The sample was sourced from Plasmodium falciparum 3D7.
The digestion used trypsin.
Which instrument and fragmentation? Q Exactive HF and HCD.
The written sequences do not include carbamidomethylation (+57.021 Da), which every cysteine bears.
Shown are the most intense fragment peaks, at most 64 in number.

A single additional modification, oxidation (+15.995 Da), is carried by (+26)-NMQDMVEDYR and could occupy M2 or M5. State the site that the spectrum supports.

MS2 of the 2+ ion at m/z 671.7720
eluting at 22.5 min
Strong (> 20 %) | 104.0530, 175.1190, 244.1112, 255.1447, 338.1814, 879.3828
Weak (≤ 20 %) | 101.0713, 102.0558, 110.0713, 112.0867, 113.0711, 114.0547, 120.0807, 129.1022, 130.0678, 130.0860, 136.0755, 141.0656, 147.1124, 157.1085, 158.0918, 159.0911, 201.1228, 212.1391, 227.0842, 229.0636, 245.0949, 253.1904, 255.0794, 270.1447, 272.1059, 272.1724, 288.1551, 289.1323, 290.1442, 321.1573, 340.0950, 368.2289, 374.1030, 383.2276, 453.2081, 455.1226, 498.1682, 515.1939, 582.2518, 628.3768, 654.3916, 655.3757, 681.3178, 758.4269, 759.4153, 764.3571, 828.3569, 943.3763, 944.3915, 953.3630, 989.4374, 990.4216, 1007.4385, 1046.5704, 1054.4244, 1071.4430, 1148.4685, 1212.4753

Placement on M5 fits b2 at 272.1059, y7 at 943.3763 and y8 at 1071.4430; placement on M2 does not. The modified site is M5, giving (+26)-NMQDM(ox)VEDYR.

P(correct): 85%
Peak annotations: 338.1814 is y2, 104.0530 is M immonium, 244.1112 is a2, 879.3828 is y7-CH4SO, 175.1190 is y1, 1007.4385 is y8-CH4SO, 764.3571 is y6-CH4SO, 582.2518 is y4, 681.3178 is y5, 272.1059 is b2, 113.0711 is a1, 943.3763 is y7, 453.2081 is y3, 136.0755 is Y immonium, 1071.4430 is y8, 828.3569 is y6, 112.0867 is R-NH3 immonium, 1054.4244 is y8-NH3, 255.0794 is b2-NH3, 158.0918 is y1-NH3, 515.1939 is b4, 101.0713 is Q immonium, 141.0656 is b1, 321.1573 is y2-NH3, 102.0558 is E immonium, 157.1085 is y1-H2O, 498.1682 is b4-NH3